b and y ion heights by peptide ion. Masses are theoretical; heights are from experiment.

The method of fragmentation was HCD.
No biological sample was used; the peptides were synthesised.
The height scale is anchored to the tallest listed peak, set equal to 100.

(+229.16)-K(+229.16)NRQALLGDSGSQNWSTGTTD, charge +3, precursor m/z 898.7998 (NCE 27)
134.045:4 (y1)
235.092:83 (y2)
294.218:2 (b1²⁺)
336.140:16 (y3)
393.162:11 (y4)
429.290:3 (b3²⁺)
493.319:3 (b4²⁺)
494.209:33 (y5)
528.838:6 (b5²⁺)
581.241:30 (y6)
585.380:13 (b6²⁺)
587.428:3 (b1)
641.922:27 (b7²⁺)
670.432:6 (b8²⁺)
727.946:100 (b9²⁺)
767.321:11 (y7)
771.462:10 (b10²⁺)
799.973:10 (b11²⁺)
843.489:20 (b12²⁺)
907.518:39 (b13²⁺)
964.539:95 (b14²⁺)
1057.579:49 (b15²⁺)
1101.095:34 (b16²⁺)
1230.653:9 (b19²⁺)
1240.508:3 (y12)
1454.884:3 (b9)

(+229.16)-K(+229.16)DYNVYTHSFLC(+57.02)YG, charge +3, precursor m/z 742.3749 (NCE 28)
239.103:32 (y2)
294.218:5 (b1²⁺)
351.731:51 (b2²⁺)
399.133:78 (y3)
433.263:5 (b3²⁺)
490.284:20 (b4²⁺)
512.217:10 (y4)
539.818:32 (b5²⁺)
587.428:5 (b1)
621.350:46 (b6²⁺)
659.286:2 (y5)
671.874:100 (b7²⁺)
740.403:73 (b8²⁺)
746.318:5 (y6)
783.919:76 (b9²⁺)
857.454:41 (b10²⁺)
883.377:5 (y7)
913.996:51 (b11²⁺)
994.011:5 (b12²⁺)
1078.630:2 (b5)
1241.693:5 (b6)
1342.741:7 (b7)

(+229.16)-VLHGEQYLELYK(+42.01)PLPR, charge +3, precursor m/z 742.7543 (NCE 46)
175.119:15 (y1)
272.172:24 (y2)
290.194:57 (b3²⁺)
318.705:45 (b4²⁺)
329.239:55 (b1)
383.226:44 (b5²⁺)
442.323:100 (b2)
447.256:50 (b6²⁺)
482.309:36 (y4)
528.787:5 (b7²⁺)
529.306:6 (y8²⁺)
579.382:24 (b3)
636.403:12 (b4)
652.414:9 (y5)
765.446:22 (b5)
815.477:13 (y6)
893.504:4 (b6)
928.561:11 (y7)
1057.604:10 (y8)
1170.688:4 (y9)

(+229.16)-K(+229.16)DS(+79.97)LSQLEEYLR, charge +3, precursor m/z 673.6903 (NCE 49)
175.119:100 (y1)
288.203:12 (y2)
294.218:10 (b1²⁺)
351.731:73 (b2²⁺)
451.266:28 (y3)
580.309:18 (y4)
587.428:4 (b1)
702.455:6 (b2)
709.352:8 (y5)
822.436:7 (y6)
950.494:3 (y7)
1037.526:6 (y8)

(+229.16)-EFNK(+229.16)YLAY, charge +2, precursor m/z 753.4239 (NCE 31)
359.213:24 (b1)
489.295:23 (b4²⁺)
506.281:7 (b2)
570.826:70 (b5²⁺)
620.324:6 (b3)
627.368:100 (b6²⁺)
662.887:89 (b7²⁺)
886.524:7 (y5)
977.582:2 (b4)
1000.567:7 (y6)
1140.645:3 (b5)
1147.635:16 (y7)
1253.729:2 (b6)

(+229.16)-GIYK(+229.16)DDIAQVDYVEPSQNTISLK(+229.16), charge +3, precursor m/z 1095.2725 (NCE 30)
287.192:2 (b1)
376.276:21 (y1)
400.276:3 (b2)
460.802:2 (b4²⁺)
489.360:11 (y2)
518.316:15 (b5²⁺)
563.339:2 (b3)
575.829:39 (b6²⁺)
576.392:37 (y3)
608.859:13 (y9²⁺)
632.371:9 (b7²⁺)
667.890:13 (b8²⁺)
673.380:2 (y10²⁺)
689.476:16 (y4)
722.914:2 (y11²⁺)
731.919:44 (b9²⁺)
781.453:24 (b10²⁺)
790.524:13 (y5)
838.967:100 (b11²⁺)
904.567:16 (y6)
920.498:57 (b12²⁺)
970.032:39 (b13²⁺)
1032.625:5 (y7)
1034.554:64 (b14²⁺)
1083.080:2 (b15²⁺)
1119.657:8 (y8)
1126.596:2 (b16²⁺)
1150.651:11 (b6)
1216.710:85 (y9)
1247.647:2 (b18²⁺)
1298.171:2 (b19²⁺)
1334.772:8 (b8)
1345.752:27 (y10)
1354.713:1 (b20²⁺)
1444.821:10 (y11)
1462.831:6 (b9)
1561.899:5 (b10)
1607.884:7 (y12)
1676.926:8 (b11)
1722.911:7 (y13)
1839.989:5 (b12)
1939.058:4 (b13)

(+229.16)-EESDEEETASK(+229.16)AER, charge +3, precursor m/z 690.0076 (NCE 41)
175.119:43 (y1)
304.162:3 (y2)
359.213:20 (b1)
366.732:2 (y4²⁺)
375.199:6 (y3)
410.248:3 (y5²⁺)
445.766:5 (y6²⁺)
488.255:17 (b2)
496.290:15 (y7²⁺)
560.812:10 (y8²⁺)
575.287:8 (b3)
625.333:7 (y9²⁺)
689.854:17 (y10²⁺)
690.314:100 (b4)
747.368:2 (y11²⁺)
790.884:6 (y12²⁺)
819.357:27 (b5)
819.489:3 (y5)
847.412:5 (b11²⁺)
855.405:6 (y13²⁺)
882.931:2 (b12²⁺)
890.526:6 (y6)
947.452:14 (b13²⁺)
948.400:30 (b6)
991.573:6 (y7)
1077.442:13 (b7)
1120.616:5 (y8)
1178.490:3 (b8)
1336.559:3 (b10)
1378.701:2 (y10)
1493.728:2 (y11)

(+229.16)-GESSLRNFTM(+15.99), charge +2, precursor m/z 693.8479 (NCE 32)
166.053:25 (y1)
267.101:25 (y2)
416.234:75 (b2)
430.245:75 (b6²⁺)
487.267:50 (b7²⁺)
560.801:25 (b8²⁺)
590.298:75 (b4)
611.325:100 (b9²⁺)
703.382:75 (b5)

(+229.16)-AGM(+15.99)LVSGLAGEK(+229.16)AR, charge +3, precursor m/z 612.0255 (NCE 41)
175.119:61 (y1)
246.156:12 (y2)
301.207:45 (b1)
302.211:39 (y3²⁺)
358.229:42 (b2)
366.732:5 (y4²⁺)
395.243:12 (y5²⁺)
430.761:19 (y6²⁺)
487.303:14 (y7²⁺)
505.264:51 (b3)
515.814:42 (y8²⁺)
559.330:33 (y9²⁺)
603.414:20 (y3)
608.864:34 (y10²⁺)
618.348:41 (b4)
665.406:33 (y11²⁺)
717.417:6 (b5)
732.457:5 (y4)
767.435:3 (y13²⁺)
789.478:44 (y5)
804.449:4 (b6)
830.479:3 (b13²⁺)
860.515:58 (y6)
973.599:14 (y7)
1030.621:41 (y8)
1117.653:100 (y9)
1216.721:31 (y10)
1329.805:10 (y11)

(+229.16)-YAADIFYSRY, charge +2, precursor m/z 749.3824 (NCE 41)
182.081:2 (y1)
338.182:4 (y2)
393.234:21 (b1)
425.214:7 (y3)
464.271:14 (b2)
535.308:9 (b3)
588.278:4 (y4)
650.335:100 (b4)
658.845:2 (b9²⁺)
735.346:3 (y5)
763.419:31 (b5)
848.430:29 (y6)
910.487:14 (b6)
963.457:3 (y7)
1034.494:3 (y8)
1105.531:8 (y9)

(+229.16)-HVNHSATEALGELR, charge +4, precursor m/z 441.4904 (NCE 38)
175.119:35 (y1)
288.203:61 (y2)
359.203:35 (b4²⁺)
367.229:27 (b1)
394.219:29 (y7²⁺)
402.719:37 (b5²⁺)
417.246:12 (y3)
438.238:18 (b6²⁺)
466.298:16 (b2)
474.267:100 (y4)
480.261:30 (y9²⁺)
488.762:10 (b7²⁺)
553.283:14 (b8²⁺)
580.340:32 (b3)
587.351:25 (y5)
658.388:7 (y6)
717.399:7 (b4)

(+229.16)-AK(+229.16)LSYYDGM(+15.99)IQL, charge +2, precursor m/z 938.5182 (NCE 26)
132.102:1 (y1)
260.160:25 (y2)
301.207:4 (b1)
373.245:12 (y3)
520.280:1 (y4)
577.301:7 (y5)
592.858:8 (b6²⁺)
650.371:95 (b7²⁺)
658.465:6 (b2)
678.882:14 (b8²⁺)
692.328:1 (y6)
752.400:79 (b9²⁺)
771.549:6 (b3)
808.942:88 (b10²⁺)
855.392:3 (y7)
858.581:6 (b4)
872.971:100 (b11²⁺)
1021.645:6 (b5)
1184.708:6 (b6)
1299.735:10 (b7)
1356.756:1 (b8)
1503.792:3 (b9)

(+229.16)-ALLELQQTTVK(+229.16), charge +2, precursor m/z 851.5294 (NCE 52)
301.207:100 (b1)
376.276:14 (y1)
414.291:56 (b2)
475.344:4 (y2)
527.375:20 (b3)
576.392:2 (y3)
656.418:17 (b4)
769.502:2 (b5)